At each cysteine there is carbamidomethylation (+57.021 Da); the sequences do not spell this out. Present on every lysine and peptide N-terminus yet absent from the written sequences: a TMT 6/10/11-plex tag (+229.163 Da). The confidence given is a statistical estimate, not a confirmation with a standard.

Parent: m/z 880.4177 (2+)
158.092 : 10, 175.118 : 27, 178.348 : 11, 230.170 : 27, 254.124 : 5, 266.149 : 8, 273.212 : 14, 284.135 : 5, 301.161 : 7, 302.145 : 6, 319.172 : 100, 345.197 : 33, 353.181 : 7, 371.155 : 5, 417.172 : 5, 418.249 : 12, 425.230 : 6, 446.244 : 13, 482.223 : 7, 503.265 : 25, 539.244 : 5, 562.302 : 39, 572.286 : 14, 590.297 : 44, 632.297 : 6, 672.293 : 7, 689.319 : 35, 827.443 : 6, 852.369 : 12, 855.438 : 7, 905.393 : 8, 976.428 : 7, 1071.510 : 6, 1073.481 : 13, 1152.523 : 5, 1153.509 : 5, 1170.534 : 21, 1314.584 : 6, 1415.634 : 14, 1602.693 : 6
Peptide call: DTGSPPASEGPTDGSR - 0.99
Modifications: only the fixed ones
Chemical formula: C68[13C]4H115N20[15N]O30
Monoisotopic mass: 1758.8223 Da
Mass error: -0.8 ppm
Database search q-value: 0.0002
From protein: KICSTOR complex protein ITFG2 (ITFG2, Q969R8)
Location: 217-232
Measured neutral mass: 1758.821 Da
Labelled peaks: 175.12 [y1], 319.17 [y3], 632.30 [y6], 689.32 [y7], 905.39 [y9], 976.43 [y10], 1073.48 [y11], 1170.53 [y12], 1314.58 [y14], 1415.63 [y15], 345.20 [b1], 446.24 [b2], 503.27 [b3], 590.30 [b4], 855.44 [b7], 1071.51 [b9], 158.09 [y1-NH3], 301.16 [y3-H2O], 302.15 [y3-NH3], 417.17 [y4-NH3], 672.29 [y7-NH3], 1152.52 [y12-H2O], 1153.51 [y12-NH3], 572.29 [b4-H2O], 418.25 [a2], 562.30 [a4], 827.44 [a7], 266.15 [internal PPA], 353.18 [internal SPPA], 371.16 [internal SEGP], 482.22 [internal PPASE], 539.24 [internal PPASEG], 230.17 [cleaved tag]

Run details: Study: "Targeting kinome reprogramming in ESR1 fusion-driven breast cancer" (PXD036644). The study's record names Homo sapiens and Mus musculus. Sample details: material: patient-derived xenograft tumor; clinical group: ER-positive breast cancer; fraction: 04. Proteolytic enzyme: trypsin. The mass spectrometer used was LTQ Orbitrap, with HCD as the fragmentation method.